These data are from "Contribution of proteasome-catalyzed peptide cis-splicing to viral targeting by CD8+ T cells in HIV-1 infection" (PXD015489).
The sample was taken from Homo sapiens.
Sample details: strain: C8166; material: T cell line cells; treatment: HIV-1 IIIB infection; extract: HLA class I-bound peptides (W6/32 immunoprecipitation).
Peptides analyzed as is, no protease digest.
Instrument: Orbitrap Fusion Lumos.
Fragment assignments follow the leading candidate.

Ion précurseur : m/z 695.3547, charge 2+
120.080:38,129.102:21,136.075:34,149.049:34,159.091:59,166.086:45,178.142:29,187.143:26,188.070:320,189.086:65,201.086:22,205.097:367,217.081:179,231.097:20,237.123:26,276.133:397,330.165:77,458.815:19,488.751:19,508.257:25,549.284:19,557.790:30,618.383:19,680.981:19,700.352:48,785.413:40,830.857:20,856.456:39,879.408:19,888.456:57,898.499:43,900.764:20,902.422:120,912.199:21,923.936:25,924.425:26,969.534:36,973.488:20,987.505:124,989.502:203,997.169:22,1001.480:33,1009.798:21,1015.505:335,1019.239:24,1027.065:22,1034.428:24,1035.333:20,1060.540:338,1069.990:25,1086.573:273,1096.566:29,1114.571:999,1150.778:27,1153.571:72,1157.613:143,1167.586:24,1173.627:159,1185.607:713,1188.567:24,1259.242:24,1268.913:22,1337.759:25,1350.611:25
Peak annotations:
m/z 159.091: imm. W
m/z 189.086: a2
m/z 205.097: y1
m/z 217.081: b2
m/z 231.097: int. TE
m/z 276.133: y2
m/z 330.165: b3
m/z 508.257: b9²⁺
m/z 557.790: b10²⁺
m/z 888.456: y7
m/z 902.422: b8
m/z 987.505: a9
m/z 989.502: y8
m/z 1015.505: b9
m/z 1060.540: y9
m/z 1086.573: a10
m/z 1096.566: b10-H2O
m/z 1114.571: b10
m/z 1157.613: a11
m/z 1173.627: y10
m/z 1185.607: b11
Call: SEIATERDLVAW, 99%
Modifications: none
Formula: C61H96N16O21
Error: +0.9 ppm
Intensity explained: 76%
Taxon: Homo sapiens